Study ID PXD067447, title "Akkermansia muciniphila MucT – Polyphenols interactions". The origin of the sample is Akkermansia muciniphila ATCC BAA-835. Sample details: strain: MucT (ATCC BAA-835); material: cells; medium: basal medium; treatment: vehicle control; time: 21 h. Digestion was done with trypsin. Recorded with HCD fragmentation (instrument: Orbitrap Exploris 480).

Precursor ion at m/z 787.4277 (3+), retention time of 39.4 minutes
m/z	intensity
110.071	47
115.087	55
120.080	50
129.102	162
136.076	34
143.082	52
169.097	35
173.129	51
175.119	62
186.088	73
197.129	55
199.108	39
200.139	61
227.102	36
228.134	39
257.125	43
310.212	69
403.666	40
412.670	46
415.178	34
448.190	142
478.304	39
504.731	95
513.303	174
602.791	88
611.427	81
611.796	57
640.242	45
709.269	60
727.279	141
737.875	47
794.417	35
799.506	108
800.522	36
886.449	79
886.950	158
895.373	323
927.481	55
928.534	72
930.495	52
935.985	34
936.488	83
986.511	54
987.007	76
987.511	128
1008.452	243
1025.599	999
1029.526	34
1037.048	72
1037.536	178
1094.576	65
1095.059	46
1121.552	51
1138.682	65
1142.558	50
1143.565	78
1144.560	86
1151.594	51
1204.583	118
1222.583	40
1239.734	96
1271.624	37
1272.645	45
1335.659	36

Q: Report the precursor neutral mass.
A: 2359.261 Da, from (m/z − 1.00728) × 3.

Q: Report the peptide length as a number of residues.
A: Residues: 22.

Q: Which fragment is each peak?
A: 110.07 = imm H, 115.09 = internal-AA-CO, 143.08 = internal-AA, 169.10 = internal-PA, 175.12 = y1, 199.11 = internal-TP, 227.10 = internal-PE, 403.67 = b8-H2O²⁺, 412.67 = b8²⁺, 448.19 = b9²⁺, 504.73 = b10²⁺, 513.30 = y9²⁺, 602.79 = b12-H2O²⁺, 611.43 = y5, 611.80 = b12²⁺, 640.24 = b6, 709.27 = b7-H2O, 727.28 = b7, 799.51 = y7, 895.37 = b9, 928.53 = y8, 1008.45 = b10, 1025.60 = y9, 1037.05 = b20²⁺, 1121.55 = b11, 1138.68 = y10, 1204.58 = b12-H2O, 1222.58 = b12, 1239.73 = y11, 1335.66 = b13

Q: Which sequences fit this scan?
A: {"HAADMNSPALITLPESTPLILR": 0.99}

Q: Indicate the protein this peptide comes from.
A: TPR repeat-containing protein (Amuc_1776, B2UMN8), residues 756 to 777.